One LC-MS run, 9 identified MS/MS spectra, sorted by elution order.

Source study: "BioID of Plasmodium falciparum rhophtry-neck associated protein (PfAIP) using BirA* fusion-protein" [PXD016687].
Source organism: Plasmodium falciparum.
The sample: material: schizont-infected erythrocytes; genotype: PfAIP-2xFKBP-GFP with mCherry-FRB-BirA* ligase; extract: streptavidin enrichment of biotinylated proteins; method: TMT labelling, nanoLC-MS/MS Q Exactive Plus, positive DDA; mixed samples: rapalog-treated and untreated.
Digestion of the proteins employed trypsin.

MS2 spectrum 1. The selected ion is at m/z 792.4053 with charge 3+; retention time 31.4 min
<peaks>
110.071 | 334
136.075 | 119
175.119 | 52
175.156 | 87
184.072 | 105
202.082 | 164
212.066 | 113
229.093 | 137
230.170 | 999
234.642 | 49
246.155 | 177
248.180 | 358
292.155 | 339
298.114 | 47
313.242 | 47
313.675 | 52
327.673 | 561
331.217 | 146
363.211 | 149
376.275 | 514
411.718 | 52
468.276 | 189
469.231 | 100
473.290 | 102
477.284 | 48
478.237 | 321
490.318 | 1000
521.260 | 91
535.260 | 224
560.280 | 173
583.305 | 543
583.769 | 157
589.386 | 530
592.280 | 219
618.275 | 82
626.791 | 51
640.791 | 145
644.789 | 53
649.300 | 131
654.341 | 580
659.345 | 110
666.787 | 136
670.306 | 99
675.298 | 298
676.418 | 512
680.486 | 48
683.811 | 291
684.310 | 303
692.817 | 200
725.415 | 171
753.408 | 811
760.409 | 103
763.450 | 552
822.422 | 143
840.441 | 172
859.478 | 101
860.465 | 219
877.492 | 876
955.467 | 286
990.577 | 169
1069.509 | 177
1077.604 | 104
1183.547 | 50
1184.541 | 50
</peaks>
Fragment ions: {"376.275": "y1 +K[TMT6plex]", "490.318": "y2 +N", "589.386": "y3 +V", "676.418": "y4 +S", "763.450": "y5 +S", "877.492": "y6 +N", "990.577": "y7 +I", "1077.604": "y8 +S", "331.217": "b1 +[TMT6plex]-T", "468.276": "b2 +H", "234.642": "b2++", "583.305": "b3 +D", "292.155": "b3++", "654.341": "b4 +A", "327.673": "b4++", "753.408": "b5 +V", "840.441": "b6 +S", "955.467": "b7 +D", "478.237": "b7++", "1069.509": "b8 +N", "535.260": "b8++", "1183.547": "b9 +N", "592.280": "b9++", "649.300": "b10++ +N", "692.817": "b11++ +S", "473.290": "y2-NH3", "859.478": "y6-H2O", "860.465": "y6-NH3", "822.422": "b6-H2O", "411.718": "b6-H2O++", "469.231": "b7-H2O++", "583.769": "b9-NH3++", "640.791": "b10-NH3++", "683.811": "b11-H2O++", "684.310": "b11-NH3++", "725.415": "a5", "184.072": "int(NS-H2O)", "202.082": "int(NS)", "229.093": "int(NN)", "110.071": "imm(H)", "230.170": "whole tag", "1184.541": "b9 iso1"}
Suggested sequence: [TMT6plex]-THDAVSDNNNSINSSVNK[TMT6plex] at M+1 (prob. 99%)
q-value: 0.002
Species: Plasmodium falciparum

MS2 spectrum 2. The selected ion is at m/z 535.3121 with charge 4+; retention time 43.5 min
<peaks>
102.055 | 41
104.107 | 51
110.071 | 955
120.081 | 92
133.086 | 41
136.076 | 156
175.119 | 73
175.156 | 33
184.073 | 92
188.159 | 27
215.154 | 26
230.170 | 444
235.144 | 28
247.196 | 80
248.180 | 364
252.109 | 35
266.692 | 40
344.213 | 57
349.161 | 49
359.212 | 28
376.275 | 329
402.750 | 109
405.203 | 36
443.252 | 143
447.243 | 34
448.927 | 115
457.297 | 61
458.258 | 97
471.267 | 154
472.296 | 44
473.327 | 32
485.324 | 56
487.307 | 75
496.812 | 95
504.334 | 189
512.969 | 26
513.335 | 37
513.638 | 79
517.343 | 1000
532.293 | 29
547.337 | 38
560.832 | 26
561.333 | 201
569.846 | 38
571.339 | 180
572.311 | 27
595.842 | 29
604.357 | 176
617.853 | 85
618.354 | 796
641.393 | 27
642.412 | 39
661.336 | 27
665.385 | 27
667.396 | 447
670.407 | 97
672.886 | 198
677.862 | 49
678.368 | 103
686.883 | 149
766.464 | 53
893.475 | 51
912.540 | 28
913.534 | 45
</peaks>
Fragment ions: {"376.275": "y1 +K[TMT6plex]", "513.335": "y2 +H", "641.393": "y3 +Q", "893.475": "y5 +HD", "447.243": "y5++", "572.311": "y7++ +HI", "677.862": "y9++ +PN", "344.213": "b1 +[TMT6plex]-N", "457.297": "b2 +I", "571.339": "b3 +N", "670.407": "b4 +V", "766.464": "b5-NH3", "642.412": "a4", "349.161": "int(PNH)", "110.071": "imm(H)", "230.170": "whole tag", "678.368": "y9++ iso1"}
Suggested sequence: [TMT6plex]-NINVLPNHIHDQHK[TMT6plex] at M+1 (prob. 90%) / [TMT6plex]-ELYK[TMT6plex]ENHVYQK[TMT6plex] (prob. 5%)
The evidence is split between these peptides.
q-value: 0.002
Species: Plasmodium falciparum

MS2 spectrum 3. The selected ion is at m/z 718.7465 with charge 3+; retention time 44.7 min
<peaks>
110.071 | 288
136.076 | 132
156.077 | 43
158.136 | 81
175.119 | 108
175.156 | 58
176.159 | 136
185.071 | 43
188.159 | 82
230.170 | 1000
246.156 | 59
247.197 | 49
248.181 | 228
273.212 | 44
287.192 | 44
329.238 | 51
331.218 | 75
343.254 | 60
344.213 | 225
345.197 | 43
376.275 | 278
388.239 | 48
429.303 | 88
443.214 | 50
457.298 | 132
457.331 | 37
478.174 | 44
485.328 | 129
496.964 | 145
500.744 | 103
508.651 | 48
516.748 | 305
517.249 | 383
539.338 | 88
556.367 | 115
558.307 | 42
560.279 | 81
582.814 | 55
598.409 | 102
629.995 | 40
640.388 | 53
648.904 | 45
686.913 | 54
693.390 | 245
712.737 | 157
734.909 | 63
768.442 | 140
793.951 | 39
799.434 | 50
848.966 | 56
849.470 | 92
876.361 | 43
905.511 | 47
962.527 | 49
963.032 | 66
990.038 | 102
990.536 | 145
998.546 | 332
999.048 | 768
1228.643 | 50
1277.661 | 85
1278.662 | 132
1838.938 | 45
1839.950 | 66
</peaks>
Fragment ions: {"376.275": "y1 +K[TMT6plex]", "539.338": "y2 +Y", "640.388": "y3 +T", "768.442": "y4 +Q", "734.909": "y8++", "799.434": "y9++ +E", "848.966": "y10++ +V", "905.511": "y11++ +I", "344.213": "b1 +[TMT6plex]-N", "457.298": "b2 +I", "556.367": "b3 +V", "693.390": "b8++", "429.303": "a2", "712.737": "precursor-NH3+++", "136.076": "imm(Y)", "230.170": "whole tag", "849.470": "y10++ iso1"}
Suggested sequence: [TMT6plex]-NIVENK[TMT6plex]NDQTYK[TMT6plex] at M+1 (prob. 99%)
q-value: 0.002
Species: Plasmodium falciparum

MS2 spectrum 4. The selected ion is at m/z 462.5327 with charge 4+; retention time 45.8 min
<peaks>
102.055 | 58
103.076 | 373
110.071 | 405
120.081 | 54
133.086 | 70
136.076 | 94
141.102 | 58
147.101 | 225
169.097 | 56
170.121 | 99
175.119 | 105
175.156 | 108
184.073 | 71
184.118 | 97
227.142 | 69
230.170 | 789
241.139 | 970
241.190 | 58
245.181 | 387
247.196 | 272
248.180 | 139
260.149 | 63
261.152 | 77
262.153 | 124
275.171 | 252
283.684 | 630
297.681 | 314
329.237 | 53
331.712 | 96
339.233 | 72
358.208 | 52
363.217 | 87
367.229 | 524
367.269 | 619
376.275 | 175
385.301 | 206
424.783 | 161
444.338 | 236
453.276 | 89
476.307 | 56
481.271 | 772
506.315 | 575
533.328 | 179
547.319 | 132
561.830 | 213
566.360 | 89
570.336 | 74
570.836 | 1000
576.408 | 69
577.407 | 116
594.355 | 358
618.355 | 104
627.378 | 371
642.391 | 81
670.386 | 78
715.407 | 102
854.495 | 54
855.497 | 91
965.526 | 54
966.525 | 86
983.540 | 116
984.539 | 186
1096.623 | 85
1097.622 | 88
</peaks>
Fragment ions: {"376.275": "y1 +K[TMT6plex]", "367.269": "y2++ +K[TMT6plex]", "245.181": "y2+++", "424.783": "y3++ +D", "506.315": "y4++ +Y", "570.836": "y5++ +E", "627.378": "y6++ +I", "367.229": "b1 +[TMT6plex]-H", "184.118": "b1++", "481.271": "b2 +N", "241.139": "b2++", "594.355": "b3 +L", "297.681": "b3++", "561.830": "y5-H2O++", "339.233": "a1", "453.276": "a2", "566.360": "a3", "102.055": "imm(E)", "110.071": "imm(H)", "136.076": "imm(Y)", "230.170": "whole tag"}
Suggested sequence: [TMT6plex]-HNLIEYDK[TMT6plex]K[TMT6plex] (prob. 99%)
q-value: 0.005
Species: Plasmodium falciparum

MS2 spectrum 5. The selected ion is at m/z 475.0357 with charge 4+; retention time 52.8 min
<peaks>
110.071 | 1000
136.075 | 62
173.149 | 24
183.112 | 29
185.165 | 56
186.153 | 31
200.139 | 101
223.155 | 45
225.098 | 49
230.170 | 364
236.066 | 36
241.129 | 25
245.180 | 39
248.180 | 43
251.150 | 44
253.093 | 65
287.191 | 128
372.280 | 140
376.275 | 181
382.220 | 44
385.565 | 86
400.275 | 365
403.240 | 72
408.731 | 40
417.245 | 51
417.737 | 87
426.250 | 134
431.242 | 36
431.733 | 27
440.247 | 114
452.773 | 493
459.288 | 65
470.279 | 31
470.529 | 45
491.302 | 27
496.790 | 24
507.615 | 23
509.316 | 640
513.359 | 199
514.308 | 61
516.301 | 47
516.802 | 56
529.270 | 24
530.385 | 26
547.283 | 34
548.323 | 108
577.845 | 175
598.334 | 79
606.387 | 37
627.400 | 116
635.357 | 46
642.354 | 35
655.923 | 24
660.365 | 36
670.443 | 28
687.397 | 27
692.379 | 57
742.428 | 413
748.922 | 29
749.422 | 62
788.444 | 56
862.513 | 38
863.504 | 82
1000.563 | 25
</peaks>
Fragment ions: {"376.275": "y1 +K[TMT6plex]", "491.302": "y2 +D", "548.323": "y3 +G", "403.240": "y5++ +TR", "452.773": "y6++ +V", "509.316": "y7++ +L", "577.845": "y8++ +H", "385.565": "y8+++", "635.357": "y9++ +D", "692.379": "y10++ +N", "748.922": "y11++ +L", "287.191": "b1 +[TMT6plex]-G", "400.275": "b2 +I", "513.359": "b3 +L", "627.400": "b4 +N", "742.428": "b5 +D", "440.247": "b6++ +H", "496.790": "b7++ +L", "507.615": "b12+++", "687.397": "y4-NH3", "788.444": "y5-NH3", "431.242": "b6-H2O++", "431.733": "b6-NH3++", "372.280": "a2", "470.279": "precursor-H2O++++", "470.529": "precursor-NH3++++", "223.155": "int(HL-CO)", "225.098": "int(DH-CO)", "251.150": "int(HL)", "253.093": "int(DH)", "110.071": "imm(H)", "230.170": "whole tag", "749.422": "y11++ iso1"}
Suggested sequence: [TMT6plex]-GILNDHLVTRGDK[TMT6plex] at M+1 (prob. 99%)
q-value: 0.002
Species: Plasmodium falciparum

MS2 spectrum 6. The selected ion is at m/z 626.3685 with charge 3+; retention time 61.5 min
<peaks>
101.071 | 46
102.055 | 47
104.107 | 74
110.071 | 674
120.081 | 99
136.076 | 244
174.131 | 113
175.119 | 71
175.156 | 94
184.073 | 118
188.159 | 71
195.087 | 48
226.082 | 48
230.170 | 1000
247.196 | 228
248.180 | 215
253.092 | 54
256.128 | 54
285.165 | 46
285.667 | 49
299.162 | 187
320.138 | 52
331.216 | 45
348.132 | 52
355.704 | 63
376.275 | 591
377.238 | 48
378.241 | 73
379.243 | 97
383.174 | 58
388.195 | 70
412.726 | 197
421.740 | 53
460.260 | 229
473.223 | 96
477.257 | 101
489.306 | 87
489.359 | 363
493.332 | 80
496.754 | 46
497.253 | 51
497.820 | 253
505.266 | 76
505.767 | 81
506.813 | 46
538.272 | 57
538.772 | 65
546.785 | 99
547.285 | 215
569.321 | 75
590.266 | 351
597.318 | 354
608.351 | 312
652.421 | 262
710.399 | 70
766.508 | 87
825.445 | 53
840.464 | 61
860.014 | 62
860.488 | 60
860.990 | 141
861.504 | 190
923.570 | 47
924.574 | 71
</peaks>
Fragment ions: {"376.275": "y1 +K[TMT6plex]", "489.359": "y2 +L", "652.421": "y3 +Y", "923.570": "y6 +GTL", "331.216": "b1 +[TMT6plex]-T", "460.260": "b2 +E", "597.318": "b3 +H", "299.162": "b3++", "710.399": "b4 +L", "355.704": "b4++", "412.726": "b5++ +N", "505.266": "b7++ +QG", "496.754": "b7-NH3++", "546.785": "b8-H2O++", "569.321": "a3", "101.071": "imm(Q)", "102.055": "imm(E)", "110.071": "imm(H)", "136.076": "imm(Y)", "230.170": "whole tag", "497.253": "b7-NH3++ iso1", "505.767": "b7++ iso1", "547.285": "b8-H2O++ iso1", "924.574": "y6 iso1"}
Suggested sequence: [TMT6plex]-TEHLNQGTLYLK[TMT6plex] at M+2 (prob. 99%)
Species: Plasmodium falciparum

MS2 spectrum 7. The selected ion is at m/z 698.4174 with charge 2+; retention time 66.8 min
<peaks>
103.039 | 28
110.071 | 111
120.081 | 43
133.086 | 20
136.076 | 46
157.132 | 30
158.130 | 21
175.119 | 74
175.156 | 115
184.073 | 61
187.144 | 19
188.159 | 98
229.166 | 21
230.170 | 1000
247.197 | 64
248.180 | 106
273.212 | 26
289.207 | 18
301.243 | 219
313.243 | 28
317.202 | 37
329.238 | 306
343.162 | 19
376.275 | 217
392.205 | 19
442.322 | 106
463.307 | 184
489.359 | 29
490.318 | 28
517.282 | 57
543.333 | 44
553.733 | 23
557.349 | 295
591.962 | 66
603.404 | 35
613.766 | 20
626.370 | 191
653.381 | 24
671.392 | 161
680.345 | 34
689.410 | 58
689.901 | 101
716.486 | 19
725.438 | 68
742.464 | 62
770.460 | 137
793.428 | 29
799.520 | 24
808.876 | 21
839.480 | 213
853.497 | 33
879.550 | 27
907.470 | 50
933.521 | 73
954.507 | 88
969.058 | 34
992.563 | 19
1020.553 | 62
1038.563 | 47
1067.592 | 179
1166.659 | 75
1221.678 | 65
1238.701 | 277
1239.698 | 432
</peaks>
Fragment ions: {"376.275": "y1 +K[TMT6plex]", "463.307": "y2 +S", "626.370": "y3 +Y", "725.438": "y4 +V", "839.480": "y5 +N", "954.507": "y6 +D", "1067.592": "y7 +L", "329.238": "b1 +[TMT6plex]-V", "442.322": "b2 +L", "557.349": "b3 +D", "671.392": "b4 +N", "770.460": "b5 +V", "933.521": "b6 +Y", "1020.553": "b7 +S", "653.381": "b4-H2O", "301.243": "a1", "742.464": "a5", "992.563": "a7", "689.410": "precursor-H2O++", "689.901": "precursor-NH3++", "343.162": "int(LDN)", "136.076": "imm(Y)", "230.170": "whole tag"}
Suggested sequence: [TMT6plex]-VLDNVYSK[TMT6plex] (prob. 99%)
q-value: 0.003
Species: Plasmodium falciparum

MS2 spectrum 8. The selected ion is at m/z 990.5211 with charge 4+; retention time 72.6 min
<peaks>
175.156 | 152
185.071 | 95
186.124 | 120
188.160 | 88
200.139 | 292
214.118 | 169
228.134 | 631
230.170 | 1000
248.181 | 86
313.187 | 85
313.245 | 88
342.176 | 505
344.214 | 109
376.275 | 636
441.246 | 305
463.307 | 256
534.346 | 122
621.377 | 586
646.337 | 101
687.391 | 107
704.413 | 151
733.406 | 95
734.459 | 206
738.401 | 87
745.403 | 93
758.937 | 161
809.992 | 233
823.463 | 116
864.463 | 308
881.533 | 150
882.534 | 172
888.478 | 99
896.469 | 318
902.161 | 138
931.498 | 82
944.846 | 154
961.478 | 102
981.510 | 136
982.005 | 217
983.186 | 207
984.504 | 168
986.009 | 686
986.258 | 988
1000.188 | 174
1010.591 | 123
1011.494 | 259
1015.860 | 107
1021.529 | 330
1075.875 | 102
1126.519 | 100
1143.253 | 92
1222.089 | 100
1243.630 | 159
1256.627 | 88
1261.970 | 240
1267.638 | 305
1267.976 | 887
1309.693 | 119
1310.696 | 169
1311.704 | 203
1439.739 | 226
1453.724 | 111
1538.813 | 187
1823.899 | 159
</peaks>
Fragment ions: {"376.275": "y1 +K[TMT6plex]", "733.406": "y4 +NNE", "896.469": "y5 +Y", "1011.494": "y6 +D", "1126.519": "y7 +D", "984.504": "y12++", "344.214": "b1 +[TMT6plex]-N", "646.337": "b4 +TSN", "745.403": "b5 +V", "961.478": "b7 +SE", "758.937": "b10++ +VVK[TMT6plex]", "823.463": "b11++ +E", "931.498": "b13++ +SE", "864.463": "b17+++", "902.161": "b18+++ +L", "944.846": "b19+++ +Q", "983.186": "b20+++ +D", "1021.529": "b21+++ +D", "1075.875": "b22+++ +Y", "986.009": "precursor-NH3++++", "230.170": "whole tag", "986.258": "precursor-NH3++++ iso1"}
Suggested sequence: [TMT6plex]-NTSNVSEVVK[TMT6plex]ESEEK[TMT6plex]NELQDDYNNEK[TMT6plex] at M+1 (prob. 95%)
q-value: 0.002
Species: Plasmodium falciparum

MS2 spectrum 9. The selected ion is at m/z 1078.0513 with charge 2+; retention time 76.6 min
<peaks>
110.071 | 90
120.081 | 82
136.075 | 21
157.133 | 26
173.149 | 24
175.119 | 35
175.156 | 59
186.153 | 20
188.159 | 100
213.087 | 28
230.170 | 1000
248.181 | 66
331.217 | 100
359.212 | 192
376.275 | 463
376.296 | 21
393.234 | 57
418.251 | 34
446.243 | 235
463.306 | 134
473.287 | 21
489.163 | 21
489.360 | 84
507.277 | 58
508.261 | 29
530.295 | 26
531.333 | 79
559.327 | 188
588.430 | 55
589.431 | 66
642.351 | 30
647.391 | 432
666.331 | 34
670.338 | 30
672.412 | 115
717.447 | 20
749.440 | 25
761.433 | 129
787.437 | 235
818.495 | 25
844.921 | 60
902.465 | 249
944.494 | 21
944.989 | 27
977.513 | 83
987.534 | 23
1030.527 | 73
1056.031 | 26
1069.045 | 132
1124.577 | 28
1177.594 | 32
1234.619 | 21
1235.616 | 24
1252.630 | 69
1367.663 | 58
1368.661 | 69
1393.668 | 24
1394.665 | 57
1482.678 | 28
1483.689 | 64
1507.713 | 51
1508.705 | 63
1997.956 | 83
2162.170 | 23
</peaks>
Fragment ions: {"376.275": "y1 +K[TMT6plex]", "463.306": "y2 +S", "647.391": "y4 +PS", "761.433": "y5 +N", "977.513": "y7 +SE", "1124.577": "y8 +F", "1252.630": "y9 +Q", "1367.663": "y10 +D", "1482.678": "y11 +D", "359.212": "b1 +[TMT6plex]-E", "446.243": "b2 +S", "559.327": "b3 +L", "672.412": "b4 +L", "787.437": "b5 +D", "902.465": "b6 +D", "1030.527": "b7 +Q", "1177.594": "b8 +F", "1393.668": "b10 +SE", "1507.713": "b11 +N", "1234.619": "y9-H2O", "1235.616": "y9-NH3", "331.217": "a1", "418.251": "a2", "531.333": "a3", "1069.045": "precursor-NH3++", "120.081": "imm(F)", "230.170": "whole tag", "1368.661": "y10 iso1", "1394.665": "b10 iso1", "1483.689": "y11 iso1", "1508.705": "b11 iso1"}
Suggested sequence: [TMT6plex]-ESLLDDQFSENPSSK[TMT6plex] at M+1 (prob. 90%)
Species: Plasmodium falciparum